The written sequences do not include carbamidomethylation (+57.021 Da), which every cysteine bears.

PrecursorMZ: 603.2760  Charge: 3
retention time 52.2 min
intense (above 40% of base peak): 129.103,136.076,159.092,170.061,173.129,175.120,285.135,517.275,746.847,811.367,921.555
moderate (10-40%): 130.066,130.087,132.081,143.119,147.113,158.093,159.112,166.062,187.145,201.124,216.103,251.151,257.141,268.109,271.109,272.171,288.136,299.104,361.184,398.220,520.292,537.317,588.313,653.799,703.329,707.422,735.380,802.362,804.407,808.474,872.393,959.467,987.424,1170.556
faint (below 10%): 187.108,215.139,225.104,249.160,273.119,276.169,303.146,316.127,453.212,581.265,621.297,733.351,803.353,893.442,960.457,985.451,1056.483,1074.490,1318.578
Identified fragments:
175.12  y1
453.21  y3
581.27  y4
872.39  y6
987.42  y7
653.80  y9^2
703.33  y10^2
746.85  y11^2
811.37  y12^2
316.13  b2
158.09  y1-17
273.12  y2-17
802.36  y12-18^2
288.14  a2
136.08  immonium Y
159.09  immonium W
Call: WESVYRDQYQYDR (confidence 0.99)
PTMs: none
Monoisotopic mass: 1806.7962 Da
Precursor error: +5.5 ppm
Matched intensity: 32%
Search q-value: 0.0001
From protein: Nitrite oxidoreductase subunit A (narG, Q1PZD8)
Location: 49-61
Taxon: Kuenenia stuttgartiensis
Order not fixed by the main ion series: Y5-R6, Q8-Y9, Y11-D12
Probably co-isolated: SIATEHGGYSAFAGVGER/3 at m/z 603.63, with b2 201.12, y3 361.18, y5 517.28, y6 588.31, y7 735.38, b11 1074.49, y12 1170.56

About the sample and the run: Organisms in this study: Candidatus Kuenenia stuttgartensis and Candidatus Brocadia sapporoensis. Experimental condition: material: enrichment culture biomass. Digestion: trypsin. Fragmentation: HCD; instrument: Q Exactive.